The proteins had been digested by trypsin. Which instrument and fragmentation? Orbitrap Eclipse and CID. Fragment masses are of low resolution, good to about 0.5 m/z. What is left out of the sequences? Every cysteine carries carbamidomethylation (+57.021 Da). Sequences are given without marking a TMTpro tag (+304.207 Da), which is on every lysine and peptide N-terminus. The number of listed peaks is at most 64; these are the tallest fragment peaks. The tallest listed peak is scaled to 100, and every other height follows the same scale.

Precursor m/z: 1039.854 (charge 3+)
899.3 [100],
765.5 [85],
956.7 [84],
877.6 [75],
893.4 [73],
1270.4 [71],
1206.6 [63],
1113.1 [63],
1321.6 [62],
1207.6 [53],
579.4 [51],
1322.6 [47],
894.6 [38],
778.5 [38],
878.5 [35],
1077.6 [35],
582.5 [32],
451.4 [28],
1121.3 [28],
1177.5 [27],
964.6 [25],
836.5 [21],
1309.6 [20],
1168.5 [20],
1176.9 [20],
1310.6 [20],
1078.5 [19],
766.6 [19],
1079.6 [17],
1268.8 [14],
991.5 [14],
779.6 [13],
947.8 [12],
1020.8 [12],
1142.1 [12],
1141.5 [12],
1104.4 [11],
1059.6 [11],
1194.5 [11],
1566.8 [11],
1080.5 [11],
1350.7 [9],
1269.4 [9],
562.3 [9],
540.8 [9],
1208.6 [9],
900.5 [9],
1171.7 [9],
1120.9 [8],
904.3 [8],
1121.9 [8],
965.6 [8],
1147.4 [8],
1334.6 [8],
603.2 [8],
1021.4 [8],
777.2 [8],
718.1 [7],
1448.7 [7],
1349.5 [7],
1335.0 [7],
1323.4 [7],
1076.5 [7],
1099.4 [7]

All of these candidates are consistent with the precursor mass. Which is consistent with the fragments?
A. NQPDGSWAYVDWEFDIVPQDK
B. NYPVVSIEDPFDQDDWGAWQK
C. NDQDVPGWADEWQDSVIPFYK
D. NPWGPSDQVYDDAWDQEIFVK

B.

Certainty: very high, 99%
Peak annotations:
451.4 y1
579.4 y2
765.5 y3
766.6 y3 13C
777.2 y10^2+
778.5 b4
779.6 b4 13C
836.5 y4
877.6 b5
878.5 b5 13C
893.4 y5
894.6 y5 13C
899.3 y12^2+
956.7 y13^2+
964.6 b6
965.6 b6 13C
1020.8 y14^2+
1059.6 b7-H2O
1077.6 b7 or y15^2+
1079.6 y6
1080.5 y6 13C
1113.1 b16^2+
1121.3 y16^2+
1141.5 b17^2+
1177.5 b18^2+ or y7-NH3
1194.5 y7
1206.6 b8
1207.6 b8 13C
1268.8 y19^2+
1270.4 b19^2+
1309.6 y8
1310.6 y8 13C
1321.6 b9
1322.6 b9 13C
1334.6 b20^2+